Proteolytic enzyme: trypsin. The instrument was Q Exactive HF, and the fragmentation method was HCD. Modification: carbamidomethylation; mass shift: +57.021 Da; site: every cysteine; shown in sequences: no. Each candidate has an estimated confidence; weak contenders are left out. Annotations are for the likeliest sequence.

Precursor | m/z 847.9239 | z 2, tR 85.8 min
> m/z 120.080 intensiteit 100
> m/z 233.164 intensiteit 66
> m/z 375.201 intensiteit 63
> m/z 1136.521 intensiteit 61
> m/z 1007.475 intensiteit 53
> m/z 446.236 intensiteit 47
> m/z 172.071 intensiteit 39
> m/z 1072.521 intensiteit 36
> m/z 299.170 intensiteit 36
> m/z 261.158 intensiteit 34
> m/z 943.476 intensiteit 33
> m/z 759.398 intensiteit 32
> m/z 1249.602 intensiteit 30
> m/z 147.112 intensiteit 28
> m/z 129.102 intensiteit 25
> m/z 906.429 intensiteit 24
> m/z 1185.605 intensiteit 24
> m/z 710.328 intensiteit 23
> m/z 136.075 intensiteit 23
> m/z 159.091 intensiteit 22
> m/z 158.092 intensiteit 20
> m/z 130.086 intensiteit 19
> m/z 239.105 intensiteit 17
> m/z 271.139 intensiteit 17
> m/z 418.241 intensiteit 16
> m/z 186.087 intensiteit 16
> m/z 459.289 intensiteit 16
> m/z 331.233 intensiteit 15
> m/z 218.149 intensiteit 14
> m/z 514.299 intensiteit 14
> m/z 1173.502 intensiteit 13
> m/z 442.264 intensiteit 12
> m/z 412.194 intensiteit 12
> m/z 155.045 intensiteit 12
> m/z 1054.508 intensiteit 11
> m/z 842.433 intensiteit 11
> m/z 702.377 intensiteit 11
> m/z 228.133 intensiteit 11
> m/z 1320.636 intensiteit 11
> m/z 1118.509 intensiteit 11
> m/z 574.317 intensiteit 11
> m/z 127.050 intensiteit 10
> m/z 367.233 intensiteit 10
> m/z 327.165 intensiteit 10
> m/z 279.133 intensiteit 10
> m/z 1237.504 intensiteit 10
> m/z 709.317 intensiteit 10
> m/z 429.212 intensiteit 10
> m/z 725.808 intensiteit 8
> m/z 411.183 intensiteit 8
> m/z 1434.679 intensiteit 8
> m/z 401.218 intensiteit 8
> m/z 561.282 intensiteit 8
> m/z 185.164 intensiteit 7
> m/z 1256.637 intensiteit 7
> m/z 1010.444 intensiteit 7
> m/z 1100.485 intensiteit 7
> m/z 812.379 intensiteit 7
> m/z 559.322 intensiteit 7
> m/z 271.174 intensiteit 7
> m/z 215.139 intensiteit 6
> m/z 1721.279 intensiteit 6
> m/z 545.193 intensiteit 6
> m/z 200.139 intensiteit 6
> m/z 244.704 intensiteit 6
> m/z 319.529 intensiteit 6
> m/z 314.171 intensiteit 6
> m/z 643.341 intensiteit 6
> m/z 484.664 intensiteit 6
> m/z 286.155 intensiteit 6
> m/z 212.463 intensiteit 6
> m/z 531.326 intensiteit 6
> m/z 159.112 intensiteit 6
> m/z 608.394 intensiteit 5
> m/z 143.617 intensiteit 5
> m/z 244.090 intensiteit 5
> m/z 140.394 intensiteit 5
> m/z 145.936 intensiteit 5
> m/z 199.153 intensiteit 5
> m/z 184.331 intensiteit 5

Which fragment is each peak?
120.08 [imm. F] | 233.16 [a2] | 375.20 [b3] | 1136.52 [y11] | 1007.48 [y10] | 446.24 [b4] | 1072.52 [y11-CH4SO] | 299.17 [LNA internal] | 261.16 [b2] | 943.48 [y10-CH4SO] | 759.40 [y8] | 1249.60 [y12] | 147.11 [y1] | 129.10 [y1-H2O] | 906.43 [y9] | 1185.61 [y12-CH4SO] | 158.09 [NA-CO internal] | 130.09 [y1-NH3] | 418.24 [a4] | 186.09 [NA internal] | 459.29 [y4] | 331.23 [y3] | 218.15 [y2] | 442.26 [y4-NH3] | 842.43 [y9-CH4SO] | 702.38 [y7] | 228.13 [LN internal] | 1320.64 [y13] | 1118.51 [y11-H2O] | 574.32 [y5] | 429.21 [b4-NH3] | 1434.68 [y14] | 1256.64 [y13-CH4SO] | 559.32 [b5] | 200.14 [y2-H2O] | 314.17 [ALE internal] | 531.33 [a5] | 244.09 [DQ internal]

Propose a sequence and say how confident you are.
1. FLNALETM(+15.99)GGADQLAK [confident]